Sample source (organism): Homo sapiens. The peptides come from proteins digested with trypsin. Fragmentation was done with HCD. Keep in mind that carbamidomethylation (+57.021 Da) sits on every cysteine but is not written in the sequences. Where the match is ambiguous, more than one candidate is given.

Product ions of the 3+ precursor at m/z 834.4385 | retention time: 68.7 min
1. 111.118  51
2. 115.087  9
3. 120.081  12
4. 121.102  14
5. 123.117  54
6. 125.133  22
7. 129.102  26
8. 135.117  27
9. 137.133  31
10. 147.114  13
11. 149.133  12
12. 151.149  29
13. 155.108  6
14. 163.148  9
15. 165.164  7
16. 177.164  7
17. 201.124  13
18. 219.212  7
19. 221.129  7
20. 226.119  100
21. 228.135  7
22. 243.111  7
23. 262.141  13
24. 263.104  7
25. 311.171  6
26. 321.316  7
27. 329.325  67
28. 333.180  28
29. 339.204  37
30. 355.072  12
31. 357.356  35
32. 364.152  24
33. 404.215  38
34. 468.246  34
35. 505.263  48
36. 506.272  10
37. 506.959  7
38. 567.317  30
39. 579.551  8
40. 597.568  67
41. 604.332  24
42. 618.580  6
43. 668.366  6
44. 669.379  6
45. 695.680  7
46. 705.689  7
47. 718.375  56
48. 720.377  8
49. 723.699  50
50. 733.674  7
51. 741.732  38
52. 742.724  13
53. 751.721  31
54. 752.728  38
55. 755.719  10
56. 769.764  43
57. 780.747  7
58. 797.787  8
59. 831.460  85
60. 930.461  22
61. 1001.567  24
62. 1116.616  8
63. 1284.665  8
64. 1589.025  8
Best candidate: GVPQIEVTFDIDANGILNVTAADK as its M+1 isotope
Posterior probability: 0.90
Next best: n/a
PTMs: none | Formula: C110H178N28O38 | Share of listed intensity explained: 34% | From protein: Heat shock-related 70 kDa protein 2 (HSPA2, P54652) | Protein's organism: Homo sapiens
Annotation:
120.081 imm F
129.102 a2
147.114 y1
243.111 ANG internal
262.141 y2
333.180 y3
339.204 PQI internal
364.152 TFD internal
404.215 y4
468.246 PQIE internal
505.263 y5
567.317 PQIEV internal
604.332 y6
668.366 PQIEVT internal
718.375 y7
831.460 y8
1001.567 y10